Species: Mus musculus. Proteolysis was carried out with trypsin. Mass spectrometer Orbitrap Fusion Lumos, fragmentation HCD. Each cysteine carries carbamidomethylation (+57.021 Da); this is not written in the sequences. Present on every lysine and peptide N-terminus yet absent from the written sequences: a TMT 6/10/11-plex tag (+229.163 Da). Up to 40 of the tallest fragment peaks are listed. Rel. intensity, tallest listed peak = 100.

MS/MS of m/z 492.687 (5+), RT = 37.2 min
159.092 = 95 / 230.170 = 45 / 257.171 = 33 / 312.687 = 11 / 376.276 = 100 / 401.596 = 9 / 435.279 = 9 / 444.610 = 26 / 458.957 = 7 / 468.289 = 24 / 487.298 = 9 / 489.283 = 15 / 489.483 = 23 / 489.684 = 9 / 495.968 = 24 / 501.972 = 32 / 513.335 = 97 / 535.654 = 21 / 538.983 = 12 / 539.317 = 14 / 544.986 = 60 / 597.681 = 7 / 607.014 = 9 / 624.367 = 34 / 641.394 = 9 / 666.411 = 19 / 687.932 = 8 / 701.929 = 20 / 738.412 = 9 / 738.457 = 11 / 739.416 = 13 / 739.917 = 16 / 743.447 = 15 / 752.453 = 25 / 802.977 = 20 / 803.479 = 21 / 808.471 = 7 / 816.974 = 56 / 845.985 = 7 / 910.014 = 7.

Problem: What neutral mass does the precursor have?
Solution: Applying (m/z − 1.00728) × 5 yields 2458.399 Da.

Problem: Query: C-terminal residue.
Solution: It is lysine (K).

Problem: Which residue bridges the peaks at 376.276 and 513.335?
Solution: The two peaks differ by 137.059; this matches histidine (H), residue mass 137.059.

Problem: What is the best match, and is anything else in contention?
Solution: {"KKEEEATEWQHK": "near certain"}

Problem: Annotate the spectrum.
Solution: 376.276 = y1 | 513.335 = y2 | 257.171 = y2++ | 641.394 = y3 | 401.596 = b4+++ | 666.411 = b5++ | 444.610 = b5+++ | 701.929 = b6++ | 468.289 = b6+++ | 752.453 = b7++ | 501.972 = b7+++ | 816.974 = b8++ | 544.986 = b8+++ | 910.014 = b9++ | 607.014 = b9+++ | 624.367 = y3-NH3 | 312.687 = y3-NH3++ | 743.447 = b7-H2O++ | 489.283 = precursor-NH3^5 | 159.092 = imm. W | 230.170 = whole tag | 489.483 = precursor-NH3^5 isotope | 489.684 = precursor-NH3^5 2nd isotope

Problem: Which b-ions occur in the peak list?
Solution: b4, b5, b6, b7, b8 and b9.

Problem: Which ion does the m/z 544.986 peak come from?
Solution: The annotation at m/z 544.986 is b8+++, which stands for the first 8 residues (KKEEEATE), charge 3+.

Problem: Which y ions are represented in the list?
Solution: y1, y2 and y3.